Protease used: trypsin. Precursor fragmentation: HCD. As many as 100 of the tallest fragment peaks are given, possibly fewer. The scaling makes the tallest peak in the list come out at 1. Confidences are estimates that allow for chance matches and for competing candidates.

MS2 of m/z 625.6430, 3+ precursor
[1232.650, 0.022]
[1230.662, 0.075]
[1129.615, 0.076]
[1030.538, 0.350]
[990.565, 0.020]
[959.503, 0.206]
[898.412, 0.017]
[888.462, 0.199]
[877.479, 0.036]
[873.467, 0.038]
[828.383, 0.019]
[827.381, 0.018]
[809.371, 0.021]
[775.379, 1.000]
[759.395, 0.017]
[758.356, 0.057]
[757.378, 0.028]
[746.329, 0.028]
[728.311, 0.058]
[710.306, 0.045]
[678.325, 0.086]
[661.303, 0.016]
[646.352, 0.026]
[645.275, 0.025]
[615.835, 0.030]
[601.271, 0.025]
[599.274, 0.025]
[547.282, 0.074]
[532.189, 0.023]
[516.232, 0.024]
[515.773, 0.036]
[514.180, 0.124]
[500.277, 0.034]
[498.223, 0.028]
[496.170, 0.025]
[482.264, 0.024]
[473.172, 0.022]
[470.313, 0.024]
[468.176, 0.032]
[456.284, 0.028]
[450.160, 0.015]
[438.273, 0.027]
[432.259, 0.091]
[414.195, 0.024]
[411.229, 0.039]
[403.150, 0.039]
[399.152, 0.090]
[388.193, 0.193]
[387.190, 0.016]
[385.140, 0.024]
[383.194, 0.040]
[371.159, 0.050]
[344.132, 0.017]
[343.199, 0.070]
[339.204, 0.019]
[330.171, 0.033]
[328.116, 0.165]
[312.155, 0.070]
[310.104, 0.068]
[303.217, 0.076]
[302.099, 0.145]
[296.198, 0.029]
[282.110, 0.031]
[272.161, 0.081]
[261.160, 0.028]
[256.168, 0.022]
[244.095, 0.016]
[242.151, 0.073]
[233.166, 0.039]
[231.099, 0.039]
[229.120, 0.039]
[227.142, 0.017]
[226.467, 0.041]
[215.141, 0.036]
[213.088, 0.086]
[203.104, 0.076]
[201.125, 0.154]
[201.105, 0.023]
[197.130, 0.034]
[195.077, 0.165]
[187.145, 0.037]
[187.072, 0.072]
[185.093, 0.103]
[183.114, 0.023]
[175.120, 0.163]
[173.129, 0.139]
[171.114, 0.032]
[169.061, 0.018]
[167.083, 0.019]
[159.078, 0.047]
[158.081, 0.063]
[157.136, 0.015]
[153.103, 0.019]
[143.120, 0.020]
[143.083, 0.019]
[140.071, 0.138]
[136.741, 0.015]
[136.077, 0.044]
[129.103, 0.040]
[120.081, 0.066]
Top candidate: ETDADITVAALPMDEKR, probability 99%
Mods: none | Monoisotopic mass: 1873.9091 Da | Precursor error: -1.1 ppm | Explained intensity: 72% | Backbone bonds with an ion: 13 of 16 | Neutral mass: 1873.907 Da
Ion assignments:
internal-AA	143.083
internal-VA-CO	143.120
internal-DA-CO	159.078
internal-VA	171.114
internal-TV-CO	173.129
y1	175.120
internal-TV-H2O	183.114
internal-DA	187.072
internal-IT-CO	187.145
internal-IT-H2O	197.130
internal-TV	201.125
a2	203.104
b2-H2O	213.088
internal-IT	215.141
internal-DI	229.120
b2	231.099
internal-VAA	242.151
internal-AAL	256.168
internal-TVA	272.161
internal-DAD	302.099
y2	303.217
b3-H2O	328.116
internal-TVAA	343.199
internal-PMD	344.132
y6^2+	388.193
b4-H2O	399.152
internal-TDAD	403.150
y3	432.259
internal-PMDE	473.172
b5-H2O	514.180
y9^2+	515.773
b5	532.189
y4	547.282
internal-PMDEK	601.271
y11^2+	615.835
b6	645.275
y5-NH3	661.303
y5	678.325
b7-H2O	728.311
b7	746.329
y6-H2O	757.378
y6-NH3	758.356
y6	775.379
b8-H2O	827.381
y7	888.462
b9-H2O	898.412
y8	959.503
y9	1030.538
y10	1129.615
y11	1230.662